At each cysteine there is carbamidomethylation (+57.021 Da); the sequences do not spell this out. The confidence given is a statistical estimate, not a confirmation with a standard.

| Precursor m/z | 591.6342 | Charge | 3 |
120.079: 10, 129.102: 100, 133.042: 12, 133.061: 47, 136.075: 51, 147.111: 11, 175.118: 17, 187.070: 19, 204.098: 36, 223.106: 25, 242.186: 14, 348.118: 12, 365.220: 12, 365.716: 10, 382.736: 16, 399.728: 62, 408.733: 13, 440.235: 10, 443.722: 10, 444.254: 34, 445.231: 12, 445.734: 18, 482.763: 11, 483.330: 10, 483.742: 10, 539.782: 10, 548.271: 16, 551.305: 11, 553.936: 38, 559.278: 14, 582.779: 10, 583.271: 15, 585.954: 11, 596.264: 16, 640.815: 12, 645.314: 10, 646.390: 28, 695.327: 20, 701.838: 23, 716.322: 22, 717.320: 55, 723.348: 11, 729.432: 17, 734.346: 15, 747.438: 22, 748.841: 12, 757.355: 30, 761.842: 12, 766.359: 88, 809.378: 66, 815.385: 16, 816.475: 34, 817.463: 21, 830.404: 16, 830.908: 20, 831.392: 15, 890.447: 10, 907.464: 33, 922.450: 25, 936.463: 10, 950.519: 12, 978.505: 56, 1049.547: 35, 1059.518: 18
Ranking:
1. LKENTQHLNVEYER: 99%
Error: -2.6 ppm; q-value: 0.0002; Observed mass: 1771.881 Da
Peak labels: [(136.075, "imm. Y"), (175.118, "y1"), (242.186, "b2"), (482.763, "b8^2"), (539.782, "b9^2"), (553.936, "y13^3"), (585.954, "precursor-NH3^3"), (596.264, "y4"), (695.327, "y5"), (701.838, "y11^2"), (757.355, "y12-H2O^2"), (766.359, "y12^2"), (809.378, "y6"), (830.404, "y13^2"), (830.908, "y13^2 iso1"), (922.450, "y7"), (1059.518, "y8")]

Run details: Proteolytic enzyme: trypsin. Instrument: LTQ Orbitrap Elite; fragmentation: HCD.